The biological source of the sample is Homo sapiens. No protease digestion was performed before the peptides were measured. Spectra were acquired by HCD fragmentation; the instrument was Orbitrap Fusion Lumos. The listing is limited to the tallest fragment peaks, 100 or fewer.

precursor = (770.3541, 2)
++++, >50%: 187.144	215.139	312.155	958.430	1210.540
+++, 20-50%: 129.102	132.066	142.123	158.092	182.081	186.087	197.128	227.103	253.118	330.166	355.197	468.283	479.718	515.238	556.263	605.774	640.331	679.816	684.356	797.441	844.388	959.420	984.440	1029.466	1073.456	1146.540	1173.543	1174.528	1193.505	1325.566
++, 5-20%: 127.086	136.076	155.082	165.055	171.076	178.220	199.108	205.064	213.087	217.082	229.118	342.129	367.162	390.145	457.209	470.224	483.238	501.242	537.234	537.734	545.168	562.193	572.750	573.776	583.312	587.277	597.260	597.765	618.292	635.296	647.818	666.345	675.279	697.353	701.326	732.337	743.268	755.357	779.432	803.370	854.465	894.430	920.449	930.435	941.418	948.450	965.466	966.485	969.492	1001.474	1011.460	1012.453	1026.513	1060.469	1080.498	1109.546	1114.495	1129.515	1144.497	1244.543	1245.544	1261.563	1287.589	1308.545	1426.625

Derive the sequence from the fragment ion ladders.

The precursor, m/z 770.3541 with charge state 2+, has neutral mass 1538.694 Da.

The y series is read from the C-terminus and starts from water plus a proton (19.018):
y1 182.081: +163.063 = Y
y2 253.118: +71.037 = A
y3 367.162: +114.044 = N
y? 743.268: +376.106 = a gap that this step does not resolve
y? 984.440: +241.172 = maybe K + L/I; order not shown
y? 1210.540: +226.100 = maybe E + P; order not shown
y? 1325.566: +115.026 = D
y? 1426.625: +101.059 = T
Between the last y ion and the whole peptide (MH+): 113.08 = L/I

b series, N-terminal end first, starting from the mass of a proton (1.007):
b2 215.139: +214.132 = maybe L/I + T; order not shown
b3 330.166: +115.027 = D
b5 556.263: +226.097 = maybe E + P; order not shown
b6 684.356: +128.093 = K
b7 797.441: +113.085 = L/I
b8 854.465: +57.024 = G
b9 969.492: +115.027 = D
b10 1026.513: +57.021 = G
b11 1173.543: +147.030 = M(+15.99)
b12 1287.589: +114.046 = N
Remaining mass between the last b ion and MH+ - H2O: 234.10 = maybe A + Y, or F + S, or H + P; order not shown

So far the sequence reads LTD<226.097>KLGDGM[Oxidation]NAY, with masses in place of the unread parts. Mass does not tell L from I, so L stands for either.

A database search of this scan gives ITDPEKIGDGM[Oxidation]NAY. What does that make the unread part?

Gap 226.097 -> PE (226.095)
Peptide mass: 1538.692 Da (calculated).

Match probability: 0.99
Fragment assignments:
  182.081 y1
  253.118 y2
  367.162 y3
  743.268 y7
  984.440 y9
  1210.540 y11
  605.774 y11++
  1325.566 y12
  1426.625 y13
  215.139 b2
  330.166 b3
  556.263 b5
  684.356 b6
  797.441 b7
  854.465 b8
  969.492 b9
  1026.513 b10
  1173.543 b11
  587.277 b11++
  1287.589 b12
  679.816 b13++
  920.449 y9-CH4SO
  1146.540 y11-CH4SO
  1193.505 y11-NH3
  573.776 y11-CH4SO++
  597.260 y11-NH3++
  1261.563 y12-CH4SO
  1308.545 y12-NH3
  197.128 b2-H2O
  312.155 b3-H2O
  666.345 b6-H2O
  779.432 b7-H2O
  1109.546 b11-CH4SO
  635.296 b12-H2O++
  187.144 a2
  158.092 NA-CO internal
  186.087 NA internal
  199.108 PE-CO internal
  205.064 GM[Oxidation] internal
  213.087 DP internal
  217.082 TD internal
  227.103 PE internal
  342.129 DPE internal
  355.197 PEK internal
  390.145 GM[Oxidation]NA internal
  468.283 PEKI internal
  470.224 DPEK internal
  640.331 PEKIGD internal
  136.076 immonium Y
  597.765 y11-NH3++ isotope